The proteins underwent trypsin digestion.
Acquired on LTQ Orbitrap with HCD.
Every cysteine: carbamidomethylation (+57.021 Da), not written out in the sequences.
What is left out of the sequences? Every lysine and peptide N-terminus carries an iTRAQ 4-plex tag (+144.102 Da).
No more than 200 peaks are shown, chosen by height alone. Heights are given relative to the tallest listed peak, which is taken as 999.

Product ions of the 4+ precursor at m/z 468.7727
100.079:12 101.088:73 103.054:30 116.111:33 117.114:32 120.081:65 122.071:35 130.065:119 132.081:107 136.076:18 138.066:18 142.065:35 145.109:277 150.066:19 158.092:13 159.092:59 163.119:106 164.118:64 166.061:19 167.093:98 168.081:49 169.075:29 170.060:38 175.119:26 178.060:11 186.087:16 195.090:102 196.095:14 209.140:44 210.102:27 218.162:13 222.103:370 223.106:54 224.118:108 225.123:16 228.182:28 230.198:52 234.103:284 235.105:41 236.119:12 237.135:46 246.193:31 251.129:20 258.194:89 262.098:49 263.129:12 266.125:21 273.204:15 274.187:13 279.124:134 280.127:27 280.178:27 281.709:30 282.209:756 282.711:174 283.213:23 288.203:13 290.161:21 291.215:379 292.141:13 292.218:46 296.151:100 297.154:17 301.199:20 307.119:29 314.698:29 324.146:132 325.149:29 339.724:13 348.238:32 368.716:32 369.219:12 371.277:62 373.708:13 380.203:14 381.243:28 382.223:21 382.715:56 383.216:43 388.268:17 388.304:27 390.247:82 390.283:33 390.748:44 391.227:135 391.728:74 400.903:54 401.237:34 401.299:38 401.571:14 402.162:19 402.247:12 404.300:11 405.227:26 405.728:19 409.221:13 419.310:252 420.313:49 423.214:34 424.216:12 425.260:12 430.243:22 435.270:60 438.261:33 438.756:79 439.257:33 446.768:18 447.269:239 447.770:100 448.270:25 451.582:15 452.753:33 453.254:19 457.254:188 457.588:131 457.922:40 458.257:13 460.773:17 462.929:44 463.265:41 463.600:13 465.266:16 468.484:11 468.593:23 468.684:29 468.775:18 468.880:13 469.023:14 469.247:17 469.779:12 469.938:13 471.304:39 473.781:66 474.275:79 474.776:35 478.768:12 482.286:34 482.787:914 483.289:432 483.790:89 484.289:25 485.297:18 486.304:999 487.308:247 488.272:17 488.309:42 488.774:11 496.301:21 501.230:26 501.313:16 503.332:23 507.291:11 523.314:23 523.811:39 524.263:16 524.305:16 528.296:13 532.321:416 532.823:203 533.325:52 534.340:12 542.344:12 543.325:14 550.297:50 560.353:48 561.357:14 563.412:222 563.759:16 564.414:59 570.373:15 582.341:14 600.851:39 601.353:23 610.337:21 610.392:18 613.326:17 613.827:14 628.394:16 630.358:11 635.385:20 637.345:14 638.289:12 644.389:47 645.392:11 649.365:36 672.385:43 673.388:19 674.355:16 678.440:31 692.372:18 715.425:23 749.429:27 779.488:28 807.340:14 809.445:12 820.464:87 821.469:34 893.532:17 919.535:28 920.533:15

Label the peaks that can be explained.
ion	m/z
tag reporter	116.11
tag reporter	117.11
cleaved tag	145.11
internal AN-28	158.09
Imm-W	159.09
internal AN	186.09
internal HV-28	209.14
a1	230.20
internal HV	237.14
b1	258.19
y1-18	273.20
y1-17	274.19
y2^2	282.21
y2^2 M+1	282.71
y2^2 M+2	283.21
y1	291.22
y1 M+1	292.22
internal WH-28	296.15
internal WH-28 M+1	297.15
internal WH	324.15
internal WH M+1	325.15
y3^2	339.72
b2	371.28
y4-18^2	381.24
y4^2	390.25
y4^2 M+1	390.75
y8^3	400.90
y8^3 M+1	401.24
y8^3 M+2	401.57
internal ANTD	402.16
b5^2	405.23
b5^2 M+1	405.73
internal WHV	423.21
internal WHV M+1	424.22
y5-18^2	438.26
y5-17^2	438.76
y5-17^2 M+1	439.26
y5^2	447.27
y5^2 M+1	447.77
y5^2 M+2	448.27
y9^3	462.93
y9^3 M+1	463.27
y9^3 M+2	463.60
precursor^4	468.78
precursor^4 M+1	469.02
y6-18^2	473.78
y6-17^2	474.28
y6-17^2 M+1	474.78
y6^2	482.79
y6^2 M+1	483.29
y6^2 M+2	483.79
y6^2 M+3	484.29
b3	486.30
b3 M+1	487.31
b3 M+2	488.31
y7-18^2	523.31
y7-17^2	523.81
y7^2	532.32
y7^2 M+1	532.82
y7^2 M+2	533.33
y2	563.41
y2 M+1	564.41
y8^2	600.85
y8^2 M+1	601.35
a4	644.39
a4 M+1	645.39
b4	672.39
b4 M+1	673.39
y3	678.44
y4	779.49
b5	809.45
y5	893.53

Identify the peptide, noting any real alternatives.
ILDWHVANTDKK
How sure: confident
Alternatives: n/a

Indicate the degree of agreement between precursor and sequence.
Against the calculated m/z of 468.7730, the error is -0.7 ppm.

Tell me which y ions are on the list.
y1, y2, y3, y4, y5, y6, y7, y8 and y9.